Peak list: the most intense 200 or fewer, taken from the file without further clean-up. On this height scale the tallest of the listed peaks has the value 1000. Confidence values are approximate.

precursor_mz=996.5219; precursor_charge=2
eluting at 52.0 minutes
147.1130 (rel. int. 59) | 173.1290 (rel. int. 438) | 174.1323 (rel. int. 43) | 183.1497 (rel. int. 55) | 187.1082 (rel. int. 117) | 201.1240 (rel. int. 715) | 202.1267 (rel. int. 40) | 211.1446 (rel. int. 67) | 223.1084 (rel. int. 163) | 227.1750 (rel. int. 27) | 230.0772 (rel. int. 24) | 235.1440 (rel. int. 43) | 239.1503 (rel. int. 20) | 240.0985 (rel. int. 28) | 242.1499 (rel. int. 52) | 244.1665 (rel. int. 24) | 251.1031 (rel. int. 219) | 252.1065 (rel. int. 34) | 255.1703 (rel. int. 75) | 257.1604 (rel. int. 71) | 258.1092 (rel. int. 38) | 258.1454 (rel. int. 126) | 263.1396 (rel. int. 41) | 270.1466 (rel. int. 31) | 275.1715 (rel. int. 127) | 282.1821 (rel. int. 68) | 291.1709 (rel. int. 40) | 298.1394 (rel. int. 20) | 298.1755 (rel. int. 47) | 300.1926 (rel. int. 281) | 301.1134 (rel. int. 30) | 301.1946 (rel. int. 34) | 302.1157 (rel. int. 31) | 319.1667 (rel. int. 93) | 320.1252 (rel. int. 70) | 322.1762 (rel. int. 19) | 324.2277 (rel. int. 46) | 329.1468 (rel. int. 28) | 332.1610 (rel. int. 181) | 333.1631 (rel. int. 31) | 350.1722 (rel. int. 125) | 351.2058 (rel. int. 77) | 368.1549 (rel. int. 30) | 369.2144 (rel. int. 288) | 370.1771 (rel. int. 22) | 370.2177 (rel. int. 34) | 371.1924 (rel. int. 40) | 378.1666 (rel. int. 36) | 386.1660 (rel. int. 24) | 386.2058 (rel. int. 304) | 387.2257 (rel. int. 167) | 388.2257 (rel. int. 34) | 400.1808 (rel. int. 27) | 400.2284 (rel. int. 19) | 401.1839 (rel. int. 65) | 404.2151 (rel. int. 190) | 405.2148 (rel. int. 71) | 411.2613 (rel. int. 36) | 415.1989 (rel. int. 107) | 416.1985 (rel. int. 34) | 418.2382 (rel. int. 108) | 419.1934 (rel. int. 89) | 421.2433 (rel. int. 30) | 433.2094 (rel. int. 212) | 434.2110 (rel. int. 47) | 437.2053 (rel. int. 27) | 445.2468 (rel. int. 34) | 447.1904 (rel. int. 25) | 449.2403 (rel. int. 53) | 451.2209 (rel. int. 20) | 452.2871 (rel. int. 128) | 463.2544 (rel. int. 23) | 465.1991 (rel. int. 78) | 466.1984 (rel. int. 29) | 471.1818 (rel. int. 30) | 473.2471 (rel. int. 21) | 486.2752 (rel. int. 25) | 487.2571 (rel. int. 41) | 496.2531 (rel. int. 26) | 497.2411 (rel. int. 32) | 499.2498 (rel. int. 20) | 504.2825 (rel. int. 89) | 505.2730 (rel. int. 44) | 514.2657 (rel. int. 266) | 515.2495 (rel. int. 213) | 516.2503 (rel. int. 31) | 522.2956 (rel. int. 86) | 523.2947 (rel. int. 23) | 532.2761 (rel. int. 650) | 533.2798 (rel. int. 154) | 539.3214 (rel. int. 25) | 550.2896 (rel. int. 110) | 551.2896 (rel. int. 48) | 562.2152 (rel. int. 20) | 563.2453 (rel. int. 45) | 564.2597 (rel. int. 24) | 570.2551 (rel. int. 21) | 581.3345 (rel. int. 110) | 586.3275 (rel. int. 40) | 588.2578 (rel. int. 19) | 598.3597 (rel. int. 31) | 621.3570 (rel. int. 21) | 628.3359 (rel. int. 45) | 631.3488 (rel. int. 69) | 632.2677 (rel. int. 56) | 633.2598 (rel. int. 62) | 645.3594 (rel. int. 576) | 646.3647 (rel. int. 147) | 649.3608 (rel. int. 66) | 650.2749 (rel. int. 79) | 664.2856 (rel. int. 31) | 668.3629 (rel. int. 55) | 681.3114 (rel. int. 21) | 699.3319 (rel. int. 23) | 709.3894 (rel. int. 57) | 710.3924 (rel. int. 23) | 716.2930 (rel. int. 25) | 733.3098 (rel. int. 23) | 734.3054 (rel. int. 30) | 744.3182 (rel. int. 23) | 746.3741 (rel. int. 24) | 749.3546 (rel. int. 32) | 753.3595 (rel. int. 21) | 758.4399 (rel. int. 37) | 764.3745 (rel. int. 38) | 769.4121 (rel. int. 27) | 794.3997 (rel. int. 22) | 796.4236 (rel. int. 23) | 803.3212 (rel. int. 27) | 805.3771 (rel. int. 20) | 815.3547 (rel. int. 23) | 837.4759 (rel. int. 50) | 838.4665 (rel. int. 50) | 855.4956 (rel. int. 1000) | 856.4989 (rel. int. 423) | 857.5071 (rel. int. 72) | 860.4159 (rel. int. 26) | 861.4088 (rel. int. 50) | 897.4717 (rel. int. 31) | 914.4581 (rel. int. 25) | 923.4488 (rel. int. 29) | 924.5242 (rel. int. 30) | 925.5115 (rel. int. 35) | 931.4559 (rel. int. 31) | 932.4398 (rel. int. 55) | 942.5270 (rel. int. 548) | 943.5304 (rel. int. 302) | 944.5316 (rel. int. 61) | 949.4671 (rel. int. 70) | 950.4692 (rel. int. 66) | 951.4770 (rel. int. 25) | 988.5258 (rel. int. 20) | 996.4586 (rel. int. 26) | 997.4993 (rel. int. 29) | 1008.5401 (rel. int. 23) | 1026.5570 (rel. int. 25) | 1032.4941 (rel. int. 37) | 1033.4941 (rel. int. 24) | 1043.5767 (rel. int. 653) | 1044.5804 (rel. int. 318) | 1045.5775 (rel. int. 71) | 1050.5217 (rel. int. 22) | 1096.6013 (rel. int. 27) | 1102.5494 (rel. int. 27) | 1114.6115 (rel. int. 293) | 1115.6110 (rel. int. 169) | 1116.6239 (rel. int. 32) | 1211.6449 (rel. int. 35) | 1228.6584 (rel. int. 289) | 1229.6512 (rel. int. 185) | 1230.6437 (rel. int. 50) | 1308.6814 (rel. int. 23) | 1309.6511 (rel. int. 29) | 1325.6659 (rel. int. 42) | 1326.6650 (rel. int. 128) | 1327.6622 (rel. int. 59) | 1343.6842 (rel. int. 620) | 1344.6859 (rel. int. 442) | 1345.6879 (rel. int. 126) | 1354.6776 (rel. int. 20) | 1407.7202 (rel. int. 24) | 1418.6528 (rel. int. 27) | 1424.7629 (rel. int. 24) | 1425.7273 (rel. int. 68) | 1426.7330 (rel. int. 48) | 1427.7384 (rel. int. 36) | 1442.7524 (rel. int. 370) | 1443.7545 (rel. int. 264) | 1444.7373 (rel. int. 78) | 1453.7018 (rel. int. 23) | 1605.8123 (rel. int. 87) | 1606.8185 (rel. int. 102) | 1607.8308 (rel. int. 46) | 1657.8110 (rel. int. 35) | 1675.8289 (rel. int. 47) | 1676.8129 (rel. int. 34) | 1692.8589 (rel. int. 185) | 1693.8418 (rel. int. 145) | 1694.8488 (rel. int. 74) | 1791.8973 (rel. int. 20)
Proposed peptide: SLVSYVDNATSPILQEQK (secure, 99%)
Mass error: +4.1 ppm
Explained intensity: 82%
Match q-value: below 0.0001
Organism: Gibberella zeae
Precursor neutral mass: 1991.029 Da
Residues the ladder does not order: S1-L2
Annotated peaks:
y1: 147.1130
y2: 275.1715
y3: 404.2151
y4: 532.2761
y5: 645.3594
y6: 758.4399
y7: 855.4956
y8: 942.5270
y9: 1043.5767
y9^2: 522.2956
y10: 1114.6115
y11: 1228.6584
y12: 1343.6842
y13: 1442.7524
y14: 1605.8123
y15: 1692.8589
y16: 1791.8973
b2: 201.1240
b3: 300.1926
b4: 387.2257
b5: 550.2896
b6: 649.3608
b9: 949.4671
b10: 1050.5217
y2-H2O: 257.1604
y2-NH3: 258.1454
y3-H2O: 386.2058
y4-H2O: 514.2657
y4-NH3: 515.2495
y5-NH3: 628.3359
y7-H2O: 837.4759
y7-NH3: 838.4665
y8-H2O: 924.5242
y8-NH3: 925.5115
y9-NH3: 1026.5570
y10-H2O: 1096.6013
y12-H2O: 1325.6659
y12-NH3: 1326.6650
y13-NH3: 1425.7273
y14-H2O^2: 794.3997
y15-NH3: 1675.8289
b3-H2O: 282.1821
b4-H2O: 369.2144
b6-H2O: 631.3488
b7-H2O: 746.3741
b8-H2O: 860.4159
b8-NH3: 861.4088
b9-H2O: 931.4559
b9-NH3: 932.4398
b10-H2O: 1032.4941
a2: 173.1290
internal PI-CO: 183.1497
internal VS: 187.1082
internal PI: 211.1446
internal SY-CO: 223.1084
internal IL: 227.1750
internal DN: 230.0772
internal YV-CO: 235.1440
internal QE-H2O: 240.0985
internal LQ: 242.1499
internal SY: 251.1031
internal QE: 258.1092
internal YV: 263.1396
internal SPI: 298.1755
internal DNA: 301.1134
internal PIL: 324.2277
internal VDN: 329.1468
internal VSY-H2O: 332.1610
internal VSY: 350.1722
internal QEQ-H2O: 368.1549
internal LQE: 371.1924
internal YVD: 378.1666
internal QEQ: 386.1660
internal VDNA: 400.1808
internal SPIL: 411.2613
internal VSYV: 449.2403
internal PILQ: 452.2871
internal LVSY: 463.2544
internal SYVD: 465.1991
internal LQEQ: 499.2498
internal PILQE: 581.3345
internal PILQEQ: 709.3894
a2 M+1: 174.1323
b2 M+1: 202.1267
internal SY M+1: 252.1065
b3 M+1: 301.1946
internal VSY-H2O M+1: 333.1631
b4-H2O M+1: 370.2177
b4 M+1: 388.2257
y3 M+1: 405.2148
internal SYVD M+1: 466.1984
y4-NH3 M+1: 516.2503
y4 M+1: 533.2798
b5 M+1: 551.2896
y5 M+1: 646.3647
internal PILQEQ M+1: 710.3924
y7 M+1: 856.4989
y7 M+2: 857.5071
y8 M+1: 943.5304
y8 M+2: 944.5316
b9 M+1: 950.4692
b9 M+2: 951.4770
b10-H2O M+1: 1033.4941
y9 M+1: 1044.5804
y9 M+2: 1045.5775
y10 M+1: 1115.6110
y10 M+2: 1116.6239
y11 M+1: 1229.6512
y12-NH3 M+1: 1327.6622
y12 M+1: 1344.6859
y12 M+2: 1345.6879
y13-NH3 M+1: 1426.7330
y13-NH3 M+2: 1427.7384
y13 M+1: 1443.7545
y14 M+1: 1606.8185
y14 M+2: 1607.8308

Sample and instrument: The sample was prepared from Fusarium graminearum. The digestion used trypsin. Source instrument: Q Exactive.